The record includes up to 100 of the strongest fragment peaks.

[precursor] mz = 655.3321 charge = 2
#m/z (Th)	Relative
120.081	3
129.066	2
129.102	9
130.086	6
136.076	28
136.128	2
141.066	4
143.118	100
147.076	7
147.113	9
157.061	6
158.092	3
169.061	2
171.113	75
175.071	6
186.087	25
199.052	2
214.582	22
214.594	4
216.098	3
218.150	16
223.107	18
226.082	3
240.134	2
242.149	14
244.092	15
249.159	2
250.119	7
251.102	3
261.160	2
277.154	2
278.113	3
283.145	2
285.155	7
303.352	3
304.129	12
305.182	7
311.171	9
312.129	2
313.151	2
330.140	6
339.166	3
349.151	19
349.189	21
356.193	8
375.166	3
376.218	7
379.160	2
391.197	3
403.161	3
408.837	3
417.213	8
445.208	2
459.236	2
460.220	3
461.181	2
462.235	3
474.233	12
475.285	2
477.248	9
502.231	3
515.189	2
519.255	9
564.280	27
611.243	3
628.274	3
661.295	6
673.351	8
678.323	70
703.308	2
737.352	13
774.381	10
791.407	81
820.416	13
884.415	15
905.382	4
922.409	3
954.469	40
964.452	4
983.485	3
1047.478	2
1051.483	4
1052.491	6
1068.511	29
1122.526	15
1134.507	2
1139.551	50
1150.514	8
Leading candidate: AVANYLNSQMAK, 0.99
Modified residues: none; Chemical formula: C56H92N16O18S; Calculated mass: 1308.6496 Da; Matched intensity: 73%; Bond coverage: 10 of 11; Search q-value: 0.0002; Protein: Branched-chain-amino-acid aminotransferase (ilvE, B9L6G0); Neutral mass: 1308.650 Da; Order not shown by the fragments: A1-V2
Ion assignments: y1-H2O+ = 129.102, y1-NH3+ = 130.086, imm. Y = 136.076, a2+ = 143.118, y1+ = 147.113, internal AN-CO = 158.092, b2+ = 171.113, internal AN = 186.087, internal SQ = 216.098, y2+ = 218.150, b3+ = 242.149, internal YL-CO = 249.159, internal NY-CO = 250.119, internal YL = 277.154, internal NY = 278.113, internal VAN = 285.155, internal NSQ-H2O = 312.129, internal NSQ = 330.140, b4-NH3+ = 339.166, internal ANY = 349.151, y3+ = 349.189, b4+ = 356.193, internal NYL = 391.197, y4-H2O+ = 459.236, y4-NH3+ = 460.220, internal NSQM = 461.181, internal ANYL = 462.235, y4+ = 477.248, b5-NH3+ = 502.231, b5+ = 519.255, y5+ = 564.280, y6-NH3+ = 661.295, y6+ = 678.323, y7-NH3+ = 774.381, y7+ = 791.407, y8+ = 954.469, y9-NH3+ = 1051.483, y9+ = 1068.511, y10-NH3+ = 1122.526, y10+ = 1139.551

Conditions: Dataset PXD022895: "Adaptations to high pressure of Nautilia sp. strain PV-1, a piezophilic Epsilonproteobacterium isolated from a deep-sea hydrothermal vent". Source species: Nautilia sp. PV-1. The sample: strain: PV-1; material: cells; genome: NZ_CP026530. Digestion of the proteins employed trypsin. Spectra from Q Exactive HF.